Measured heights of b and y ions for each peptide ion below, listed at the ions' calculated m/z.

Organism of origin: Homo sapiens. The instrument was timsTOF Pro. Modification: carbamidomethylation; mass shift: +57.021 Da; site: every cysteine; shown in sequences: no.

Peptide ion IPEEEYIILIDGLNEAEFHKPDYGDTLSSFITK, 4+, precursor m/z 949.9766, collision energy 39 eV
469.229, 61 [b4]
595.345, 52 [y5]
598.272, 38 [b5]
673.827, 55 [y12 2+]
682.377, 100 [y6]
761.335, 71 [b6]
795.461, 23 [y7]
874.419, 38 [b7]
896.509, 70 [y8]
987.503, 74 [b8]
992.986, 75 [y17 2+]
1028.505, 11 [y18 2+]
1068.557, 53 [y10]
1100.587, 36 [b9]
1113.552, 54 [b19 2+]
1150.047, 45 [y20 2+]
1177.599, 52 [b20 2+]
1206.589, 44 [y21 2+]
1213.672, 38 [b10]
1292.614, 28 [y23 2+]
1349.156, 51 [y24 2+]
1518.782, 29 [y27 2+]

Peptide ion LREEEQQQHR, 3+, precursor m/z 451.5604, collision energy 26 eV
270.192, 19 [b2]
312.178, 48 [y2]
329.164, 54 [b5 2+]
348.680, 5 [y5 2+]
399.235, 64 [b3]
440.236, 58 [y3]
521.252, 14 [b8 2+]
528.278, 100 [b4]
542.244, 18 [y8 2+]
568.295, 53 [y4]
657.320, 49 [b5]
696.354, 20 [y5]
785.379, 20 [b6]
825.396, 5 [y6]
913.437, 5 [b7]
1041.496, 20 [b8]

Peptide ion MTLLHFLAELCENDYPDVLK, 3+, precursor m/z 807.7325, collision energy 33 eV
260.197, 50 [y2]
459.264, 25 [b4]
474.292, 20 [y4]
482.243, 56 [y8 2+]
528.781, 100 [b9 2+]
546.764, 33 [y9 2+]
571.345, 34 [y5]
585.323, 59 [b10 2+]
596.323, 20 [b5]
626.779, 45 [y10 2+]
683.321, 39 [y11 2+]
729.860, 19 [b12 2+]
734.408, 28 [y6]
743.391, 46 [b6]
747.843, 39 [y12 2+]
849.435, 35 [y7]
856.475, 39 [b7]
927.512, 31 [b8]
963.478, 17 [y8]
974.453, 35 [b16 2+]
1056.555, 32 [b9]
1092.521, 9 [y9]
1095.051, 9 [y18 2+]
1169.639, 11 [b10]
1252.551, 18 [y10]

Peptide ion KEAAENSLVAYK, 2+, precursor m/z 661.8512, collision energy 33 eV
258.145, 32 [b2]
310.176, 52 [y2]
381.213, 100 [y3]
400.219, 31 [b4]
480.282, 25 [y4]
529.262, 28 [b5]
593.366, 26 [y5]
680.398, 30 [y6]
730.337, 37 [b7]
794.441, 29 [y7]
843.421, 21 [b8]
923.483, 23 [y8]
942.489, 16 [b9]
994.520, 8 [y9]
1013.526, 21 [b10]
1065.557, 42 [y10]
1176.589, 22 [b11]
1194.600, 24 [y11]

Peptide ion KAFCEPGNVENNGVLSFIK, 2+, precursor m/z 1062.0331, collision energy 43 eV
260.197, 74 [y2]
347.208, 53 [b3]
407.265, 100 [y3]
494.297, 60 [y4]
507.238, 77 [b4]
607.381, 76 [y5]
636.281, 65 [b5]
763.471, 68 [y7]
1003.467, 26 [b9]
1120.600, 63 [y10]
1219.668, 14 [y11]

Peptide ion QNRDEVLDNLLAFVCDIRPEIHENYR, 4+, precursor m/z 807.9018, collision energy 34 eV
416.209, 21 [y6 2+]
452.225, 5 [y3]
485.733, 62 [b8 2+]
529.257, 25 [y8 2+]
542.755, 100 [b9 2+]
581.268, 9 [y4]
599.297, 52 [b10 2+]
607.307, 16 [y9 2+]
643.279, 17 [b5]
655.839, 19 [b11 2+]
663.849, 82 [y10 2+]
691.357, 66 [b12 2+]
718.327, 22 [y5]
721.363, 34 [y11 2+]
742.348, 52 [b6]
764.891, 9 [b13 2+]
801.378, 40 [y12 2+]
831.411, 9 [y6]
850.912, 39 [y13 2+]
855.432, 20 [b7]
924.447, 49 [y14 2+]
951.954, 15 [b16 2+]
959.965, 72 [y15 2+]
960.453, 28 [y7]
970.459, 21 [b8]
1008.496, 9 [b17 2+]
1016.507, 29 [y16 2+]
1057.506, 19 [y8]
1073.049, 4 [y17 2+]
1084.502, 8 [b9]
1130.071, 4 [y18 2+]
1187.584, 10 [y19 2+]
1197.586, 4 [b10]
1199.595, 4 [b20 2+]
1310.670, 8 [b11]

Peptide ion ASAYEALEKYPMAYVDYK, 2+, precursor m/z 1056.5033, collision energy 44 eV
310.176, 92 [y2]
425.203, 100 [y3]
522.219, 38 [b5]
524.271, 82 [y4]
593.257, 52 [b6]
687.335, 92 [y5]
706.341, 52 [b7]
758.372, 49 [y6]
835.383, 87 [b8]
963.478, 89 [b9]
986.465, 75 [y8]
1126.542, 79 [b10]
1149.529, 62 [y9]
1277.624, 48 [y10]

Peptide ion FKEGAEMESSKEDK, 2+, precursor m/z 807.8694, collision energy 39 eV
262.140, 31 [y2]
276.171, 100 [b2]
391.182, 69 [y3]
405.213, 45 [b3]
462.235, 50 [b4]
519.277, 41 [y4]
533.272, 15 [b5]
606.309, 41 [y5]
662.314, 46 [b6]
693.341, 53 [y6]
822.384, 39 [y7]
922.398, 54 [b8]
953.424, 15 [y8]
1009.430, 15 [b9]
1082.467, 32 [y9]
1153.504, 39 [y10]
1210.526, 59 [y11]
1339.568, 35 [y12]
1353.599, 95 [b12]
1468.626, 31 [b13]

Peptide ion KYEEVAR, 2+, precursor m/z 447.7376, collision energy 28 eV
175.119, 2 [y1]
246.156, 32 [y2]
292.166, 16 [b2]
345.224, 22 [y3]
474.267, 24 [y4]
550.251, 7 [b4]
603.310, 51 [y5]
649.319, 6 [b5]
720.356, 10 [b6]
766.373, 100 [y6]

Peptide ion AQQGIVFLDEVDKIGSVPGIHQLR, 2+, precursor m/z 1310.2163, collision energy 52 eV
288.203, 44 [y2]
416.262, 100 [y3]
498.267, 31 [b5]
553.320, 44 [y4]
597.336, 46 [b6]
666.405, 98 [y5]
744.404, 25 [b7]
820.479, 49 [y7]
857.488, 51 [b8]
919.547, 76 [y8]
1006.579, 36 [y9]
1304.780, 33 [y12]
1315.653, 55 [b12]

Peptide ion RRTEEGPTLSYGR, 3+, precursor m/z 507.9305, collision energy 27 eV
272.154, 67 [b4 2+]
336.675, 100 [b5 2+]
365.186, 89 [b6 2+]
395.204, 76 [y3]
397.214, 62 [y7 2+]
413.712, 89 [b7 2+]
425.725, 76 [y8 2+]
464.236, 12 [b8 2+]
482.236, 99 [y4]
520.778, 64 [b9 2+]
564.294, 88 [b10 2+]
595.320, 68 [y5]
645.826, 94 [b11 2+]
674.336, 14 [b12 2+]
683.341, 55 [y12 2+]
696.367, 69 [y6]
793.420, 45 [y7]
850.442, 30 [y8]
979.484, 26 [y9]

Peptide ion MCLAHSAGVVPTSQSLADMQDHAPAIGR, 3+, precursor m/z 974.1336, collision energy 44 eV
292.078, 33 [b2]
345.224, 43 [y3]
361.209, 100 [y7 2+]
405.162, 49 [b3]
416.262, 21 [y4]
418.722, 51 [y8 2+]
464.212, 36 [b9 2+]
476.200, 45 [b4]
482.752, 52 [y9 2+]
513.314, 92 [y5]
548.272, 61 [y10 2+]
562.273, 31 [b11 2+]
584.352, 58 [y6]
605.785, 71 [y11 2+]
613.258, 66 [b5]
641.304, 37 [y12 2+]
700.291, 47 [b6]
721.410, 38 [y7]
741.362, 34 [y14 2+]
763.858, 32 [b15 2+]
771.328, 27 [b7]
820.400, 42 [b16 2+]
828.349, 22 [b8]
836.437, 44 [y8]
848.907, 22 [y16 2+]
855.919, 25 [b17 2+]
899.431, 46 [y17 2+]
913.432, 38 [b18 2+]
927.418, 21 [b9]
947.957, 39 [y18 2+]
964.496, 74 [y9]
997.492, 9 [y19 2+]
1026.486, 57 [b10]
1047.026, 35 [y20 2+]
1075.537, 64 [y21 2+]
1095.536, 22 [y10]
1111.055, 47 [y22 2+]
1154.571, 55 [y23 2+]
1169.025, 55 [b22 2+]
1204.543, 59 [b23 2+]
1210.563, 23 [y11]
1223.101, 52 [y24 2+]
1224.586, 37 [b12]
1281.600, 36 [y12]
1288.588, 31 [b25 2+]

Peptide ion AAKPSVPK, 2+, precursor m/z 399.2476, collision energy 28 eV
244.166, 94 [y2]
368.229, 45 [b4]
455.261, 71 [b5]
527.319, 100 [y5]
554.330, 40 [b6]
655.414, 14 [y6]